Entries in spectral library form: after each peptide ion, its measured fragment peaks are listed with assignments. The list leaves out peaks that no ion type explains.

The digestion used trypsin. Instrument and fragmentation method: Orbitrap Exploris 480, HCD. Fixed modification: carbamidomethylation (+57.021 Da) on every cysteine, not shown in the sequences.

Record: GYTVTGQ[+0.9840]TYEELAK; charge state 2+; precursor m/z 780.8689
| 129.101 | 100.0 | (y(1)-H2O)
| 130.086 | 17.9 | (y(1)-NH3)
| 136.075 | 96.8 | (imm(Y))
| 147.112 | 35.0 | (y(1))
| 193.096 | 55.6 | (a(2))
| 201.122 | 42.3 | (y(2)-NH3)
| 218.149 | 23.0 | (y(2))
| 221.090 | 42.8 | (b(2))
| 240.133 | 16.6 | (int(VTG-H2O))
| 258.144 | 18.7 | (int(VTG))
| 304.127 | 68.2 | (b(3)-H2O)
| 322.138 | 56.0 | (b(3))
| 451.178 | 19.5 | (int(GQ[+0.9840]TY))
| 522.253 | 18.9 | (b(5))
| 853.427 | 15.8 | (y(7))
| 1039.488 | 55.8 | (y(9))
| 1140.534 | 91.4 | (y(10))
| 1239.606 | 16.3 | (y(11))
How sure: 90%

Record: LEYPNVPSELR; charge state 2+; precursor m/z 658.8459
| 136.075 | 75.7 | (imm(Y))
| 175.118 | 46.4 | (y(1))
| 215.138 | 50.1 | (a(2))
| 243.132 | 69.2 | (b(2))
| 288.201 | 14.1 | (y(2))
| 311.170 | 20.4 | (int(PNV))
| 456.249 | 19.8 | (y(8) 2+)
| 601.326 | 88.4 | (y(5))
| 700.398 | 15.5 | (y(6))
| 814.437 | 23.7 | (y(7))
| 911.487 | 100.0 | (y(8))
| 1074.549 | 19.5 | (y(9))
How sure: 99%

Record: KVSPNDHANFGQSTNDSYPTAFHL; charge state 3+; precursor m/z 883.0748
| 110.070 | 86.6 | (imm(H))
| 120.080 | 40.7 | (imm(F))
| 136.075 | 52.5 | (imm(Y))
| 269.159 | 95.5 | (y(2))
| 315.200 | 20.9 | (b(3))
| 416.226 | 26.7 | (y(3))
| 482.232 | 25.7 | (b(9) 2+)
| 554.266 | 20.0 | (int(PTAFH))
| 648.306 | 22.1 | (b(12) 2+)
| 685.360 | 100.0 | (y(6))
| 848.425 | 25.1 | (y(7))
| 849.419 | 31.0 | (b(8))
| 935.451 | 31.2 | (y(8))
| 1050.482 | 28.2 | (y(9))
| 1110.526 | 19.9 | (b(10))
| 1164.528 | 26.0 | (y(10))
| 1265.573 | 21.1 | (y(11))
| 1352.607 | 23.6 | (y(12))
How sure: 99%

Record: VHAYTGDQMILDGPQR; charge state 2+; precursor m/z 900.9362
| 110.070 | 23.1 | (imm(H))
| 136.075 | 9.7 | (imm(Y))
| 175.118 | 8.7 | (y(1))
| 181.108 | 4.3 | (int(HA-CO))
| 209.102 | 15.0 | (int(HA))
| 209.138 | 19.7 | (a(2))
| 237.133 | 100.0 | (b(2))
| 290.158 | 4.9 | (b(3)-H2O)
| 308.170 | 67.7 | (b(3))
| 372.166 | 4.0 | (int(HAY))
| 440.220 | 4.1 | (y(4)-NH3)
| 443.239 | 5.7 | (a(4))
| 457.249 | 91.7 | (y(4))
| 471.233 | 10.2 | (b(4))
| 554.267 | 6.0 | (b(5)-H2O)
| 572.277 | 12.6 | (b(5))
| 685.358 | 12.2 | (y(6))
| 744.318 | 4.6 | (b(7))
| 798.444 | 6.8 | (y(7))
| 851.397 | 13.6 | (y(15) 2+)
| 892.424 | 4.1 | (precursor-NH3 2+)
| 929.487 | 6.9 | (y(8))
| 1003.426 | 5.5 | (b(9))
| 1057.538 | 15.4 | (y(9))
| 1116.504 | 3.9 | (b(10))
| 1172.560 | 5.8 | (y(10))
| 1229.588 | 28.3 | (b(11))
| 1330.633 | 33.0 | (y(12))
| 1344.631 | 5.1 | (b(12))
| 1493.696 | 36.9 | (y(13))
| 1564.732 | 58.5 | (y(14))
How sure: 99%